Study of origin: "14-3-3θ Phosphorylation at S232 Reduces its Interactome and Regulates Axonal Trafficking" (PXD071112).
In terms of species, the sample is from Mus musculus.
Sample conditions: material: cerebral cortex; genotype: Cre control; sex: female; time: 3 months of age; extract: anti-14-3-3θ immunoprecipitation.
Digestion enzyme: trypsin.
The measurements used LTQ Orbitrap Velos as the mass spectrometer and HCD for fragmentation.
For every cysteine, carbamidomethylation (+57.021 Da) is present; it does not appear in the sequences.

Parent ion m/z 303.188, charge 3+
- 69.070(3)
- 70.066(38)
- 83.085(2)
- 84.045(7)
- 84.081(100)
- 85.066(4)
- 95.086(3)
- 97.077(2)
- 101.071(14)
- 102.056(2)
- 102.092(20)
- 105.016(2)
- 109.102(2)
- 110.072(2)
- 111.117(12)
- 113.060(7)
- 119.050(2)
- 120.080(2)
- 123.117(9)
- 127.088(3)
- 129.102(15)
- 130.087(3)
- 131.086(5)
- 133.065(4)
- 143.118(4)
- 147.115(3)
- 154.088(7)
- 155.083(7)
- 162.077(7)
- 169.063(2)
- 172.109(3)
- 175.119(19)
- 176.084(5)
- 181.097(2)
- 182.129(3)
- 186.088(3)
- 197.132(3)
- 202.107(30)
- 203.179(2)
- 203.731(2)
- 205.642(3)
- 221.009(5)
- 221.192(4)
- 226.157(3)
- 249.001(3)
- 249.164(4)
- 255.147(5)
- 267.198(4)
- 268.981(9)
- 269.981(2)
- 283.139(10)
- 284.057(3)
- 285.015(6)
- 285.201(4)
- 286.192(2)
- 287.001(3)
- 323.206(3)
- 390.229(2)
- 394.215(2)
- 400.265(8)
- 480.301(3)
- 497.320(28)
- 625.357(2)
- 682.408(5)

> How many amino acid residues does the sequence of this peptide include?
8 residues long.

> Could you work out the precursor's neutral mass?
Multiplying (m/z − 1.00728) by 3 gives a neutral mass of 906.542 Da.

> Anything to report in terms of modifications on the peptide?
No, none to report.

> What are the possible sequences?
KPGQPPKR, fairly high

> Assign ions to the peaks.
175.119	y1 +R
400.265	y3 +PK
497.320	y4 +P
249.164	y4++
682.408	y6 +GQ
390.229	y7++ +P
226.157	b2 +KP
286.192	y2-NH3
480.301	y4-NH3
394.215	b4-NH3
283.139	int PGQ
323.206	int PPK
70.066	imm(P)
84.045	imm(Q-NH3)
84.081	imm(K-NH3)
101.071	imm(Q)

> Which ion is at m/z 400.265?
The m/z 400.265 peak is y3, meaning the last 3 residues (PKR), charge 1+.